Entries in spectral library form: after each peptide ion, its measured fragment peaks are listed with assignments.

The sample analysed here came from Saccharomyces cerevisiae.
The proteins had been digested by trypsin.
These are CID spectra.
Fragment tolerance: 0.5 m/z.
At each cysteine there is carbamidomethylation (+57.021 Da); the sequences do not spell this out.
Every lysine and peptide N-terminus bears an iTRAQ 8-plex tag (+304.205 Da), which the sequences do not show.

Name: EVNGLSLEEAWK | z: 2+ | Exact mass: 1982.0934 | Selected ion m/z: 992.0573
     Peak  Peak m/z  Relative assignment
---------------------------------------
        1    405.86      11.7
        2    434.08      50.5        b1
        3    450.31      14.4
        4    451.20      69.6        y1
        5    452.01      11.5    y1 13C
        6    533.22      18.8        b2
        7    565.01      26.4
        8    637.29      67.4        y2
        9    647.45      16.5        b3
       10    684.18      12.7
       11    704.35      20.5        b4
       12    707.24      17.8
       13    708.27      72.2        y3
       14    712.01      13.8
       15    817.25      99.7        b5
       16    819.60      19.5
       17    825.23      12.7
       18    837.37      32.0        y4
       19    866.38      14.7
       20    903.52      32.6
       21    904.35      29.0
       22    948.50      13.2    y5-H2O
       23    966.27      28.2        y5
       24    968.59      15.3
       25    974.25      12.6
       26    983.19      75.3 precursor-H2O++
       27    999.44      19.5    b7-H2O
       28   1024.61      17.2
       29   1056.56      36.6
       30   1057.17      16.4
       31   1077.15      16.0
       32   1079.54      52.0        y6
       33   1103.60      11.5
       34   1119.49      24.1
       35   1128.36      33.2
       36   1146.54      74.1        b8
       37   1165.26      23.8
       38   1166.60      65.6        y7
       39   1167.61      19.9    y7 13C
       40   1171.53      24.1
       41   1271.50      33.9
       42   1275.62      68.3        b9
       43   1276.43      33.9    b9 13C
       44   1277.54      15.3
       45   1279.65      12.1        y8
       46   1321.10      12.9
       47   1336.68      39.6        y9
       48   1346.68     100.0       b10
       49   1418.85      12.7
       50   1450.77      29.1       y10
       51   1532.65      60.2       b11
       52   1548.09      24.7
       53   1549.81      77.0       y11
       54   1679.20      24.3
       55   1753.72      13.2
       56   1821.99      27.6
       57   1823.02      27.8
       58   1823.94      20.1
       59   1824.80      16.0
       60   1826.02      12.9
       61   1826.95      27.8
       62   1827.90      85.3
       63   1828.92      51.5
       64   1829.76      22.6
$$$$
Confidence: 99%

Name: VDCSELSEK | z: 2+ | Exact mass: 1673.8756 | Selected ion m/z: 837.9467
     Peak  Peak m/z  Relative assignment
---------------------------------------
        1    305.13      10.8
        2    376.15      11.9        a1
        3    404.23      38.1        b1
        4    451.20      56.9        y1
        5    518.07      12.2
        6    519.17      92.0        b2
        7    519.98       7.7    b2 13C
        8    537.26      20.3
        9    580.07      24.2
       10    636.06       9.3
       11    637.47      12.1
       12    638.25      10.0
       13    656.70       7.3
       14    666.46       9.0
       15    667.37      70.2        y3
       16    670.39       7.0
       17    685.19      17.2
       18    728.32      10.1
       19    756.00      12.7
       20    769.23       9.3
       21    780.34      24.7        y4
       22    792.53      15.9
       23    805.56       9.7
       24    807.69       9.1
       25    814.16       7.1
       26    815.00       7.2
       27    828.65      13.5
       28    829.25      10.2
       29    895.42      48.6        b5
       30    909.57      11.5        y5
       31    996.56      19.8        y6
       32   1008.45      60.5        b6
       33   1009.38      14.8    b6 13C
       34   1038.29       9.7
       35   1095.46      21.7        b7
       36   1137.54       7.6
       37   1138.42      17.1
       38   1139.48      10.9
       39   1156.54      87.5        y7
       40   1178.14       8.9
       41   1192.58       7.5
       42   1206.49      18.1    b8-H2O
       43   1224.55      43.9        b8
       44   1242.62       7.2
       45   1270.62       9.2
       46   1271.55      58.8        y8
       47   1370.72      26.9
       48   1443.54       8.4
       49   1444.64       7.6
       50   1445.60      40.9
       51   1499.61       8.2
       52   1500.74      10.3
       53   1501.75      14.4
       54   1502.67      18.8
       55   1512.57      14.5
       56   1513.61      38.2
       57   1514.57      55.5
       58   1515.72      33.8
       59   1516.67      27.1
       60   1517.68      53.7
       61   1518.65      71.7
       62   1519.76     100.0
       63   1520.70      63.6
       64   1521.58       9.1
$$$$
Confidence: 99%

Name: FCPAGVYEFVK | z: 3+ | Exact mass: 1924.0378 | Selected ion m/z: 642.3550
     Peak  Peak m/z  Relative assignment
---------------------------------------
        1    293.09       3.4
        2    423.53       2.6
        3    449.00       2.1
        4    450.25       3.5
        5    451.23      46.1        y1
        6    452.25       8.7
        7    469.03      12.2      b6++
        8    473.39       2.8
        9    495.34       5.2      y5++
       10    500.38       9.4
       11    515.11       2.1
       12    521.47       2.0
       13    522.37       3.1
       14    530.70       2.9
       15    545.59       3.4
       16    546.31       3.2
       17    550.40      28.7 y2 or b7++
       18    552.77       2.0
       19    559.84       3.0
       20    564.42       2.5
       21    567.49       3.0
       22    583.55       2.7
       23    592.88      13.0
       24    615.07      26.8      b8++
       25    617.31       5.0
       26    630.76       3.9
       27    631.58       4.7
       28    662.08       2.4
       29    663.02       3.3
       30    663.84       3.3
       31    667.18       2.8
       32    667.86       2.7
       33    674.15       2.2
       34    676.65       2.3
       35    681.49       5.1
       36    682.44       2.8
       37    688.49      42.3      b9++
       38    697.24       9.0        y3
       39    698.22       4.2    y3 13C
       40    703.60       2.1
       41    704.44       2.1
       42    706.02       6.0
       43    718.04       3.3
       44    735.35       2.7
       45    738.18     100.0     b10++
       46    739.89       4.3
       47    790.93       2.1
       48    792.78       2.1
       49    797.67       3.4
       50    798.61       3.1
       51    802.70      10.7
       52    803.60      13.8
       53    804.53      39.6
       54    812.05       3.9
       55    812.97       2.0
       56    813.58       3.1
       57    814.29       2.2
       58    826.51       3.7        y4
       59    839.98       3.5
       60    858.79       2.0
       61    890.40       2.0
       62    936.25       6.0
       63    937.17       2.3
       64   1126.21       2.0
$$$$
Confidence: 99%

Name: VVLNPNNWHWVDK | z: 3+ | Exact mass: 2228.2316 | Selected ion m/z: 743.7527
     Peak  Peak m/z  Relative assignment
---------------------------------------
        1    305.08       5.3
        2    324.05       8.2
        3    404.28      13.6        b1
        4    451.20      45.1        y1
        5    452.12       7.4    y1 13C
        6    494.84      33.4 y5++ or y9-H2O+++
        7    503.25       8.9        b2
        8    520.02       5.3
        9    528.12       8.2      b7++
       10    566.19      59.5        y2
       11    567.29       9.4    y2 13C
       12    587.86      11.5      y6++
       13    612.86       7.0
       14    616.56      13.9        b3
       15    621.48      36.1      b8++
       16    625.06       7.8
       17    625.71       5.0
       18    644.83       5.7      y7++
       19    665.40      86.7        y3
       20    666.46      12.4    y3 13C
       21    667.47      14.1
       22    675.60      13.7
       23    676.31      13.4
       24    681.44      11.8
       25    690.04     100.0      b9++
       26    728.16       4.4
       27    730.33      39.3        b4
       28    731.59      14.7
       29    732.67      12.4
       30    738.03      18.0 precursor-H2O+++
       31    760.89       5.4
       32    768.98      19.5
       33    774.25       6.4
       34    782.71      49.9     b10++
       35    783.50      44.1
       36    824.17       7.5
       37    832.76      67.1     b11++
       38    834.34       5.4    y4-NH3
       39    850.49       4.9
       40    851.44      86.6        y4
       41    852.51      21.0    y4 13C
       42    864.49       5.4
       43    881.70       6.1
       44    889.77      24.5
       45    890.47      31.6     b12++
       46    913.26       9.6     y12++
       47    914.00      11.7
       48    941.41       4.8        b6
       49    988.43      23.3        y5
       50    989.50       9.8    y5 13C
       51    999.19       6.8
       52   1000.50       9.6
       53   1026.22       5.3
       54   1027.28       6.5
       55   1028.23       8.2
       56   1029.27      14.8
       57   1035.32      59.3
       58   1036.82      40.5
       59   1037.61      35.4
       60   1038.38      43.1
       61   1055.57      19.5        b7
       62   1056.62       9.1    b7 13C
       63   1241.70      33.1        b8
       64   1242.63      19.3    b8 13C
$$$$
Confidence: 99%

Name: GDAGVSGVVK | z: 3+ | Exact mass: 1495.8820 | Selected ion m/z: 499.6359
     Peak  Peak m/z  Relative assignment
---------------------------------------
        1    275.73       2.4      y2++
        2    325.18       1.4
        3    343.24       1.0
        4    352.67       1.7
        5    353.79       2.5      y4++
        6    388.22       1.8
        7    396.17       2.8      b6++
        8    397.29       4.9      y5++
        9    415.72       8.3  b7-H2O++
       10    424.71       7.7      b7++
       11    450.42       3.9
       12    451.25      38.0        y1
       13    452.32       6.1    y1 13C
       14    460.31       3.0
       15    473.16       2.2
       16    474.33     100.0      b8++
       17    478.62       1.2
       18    487.45       1.9
       19    493.43       1.8
       20    514.71       1.4
       21    522.59       4.1
       22    523.78      73.0      b9++
       23    525.24       1.7
       24    549.24       2.0
       25    550.29      43.9        y2
       26    551.36       4.5    y2 13C
       27    649.33       1.5
       28    704.46       4.2        b5
       29    706.31       1.4
       30    791.19       1.4
       31    848.33       4.8        b7
       32    849.30       1.1    b7 13C
       33    947.52       1.2
$$$$
Confidence: 99%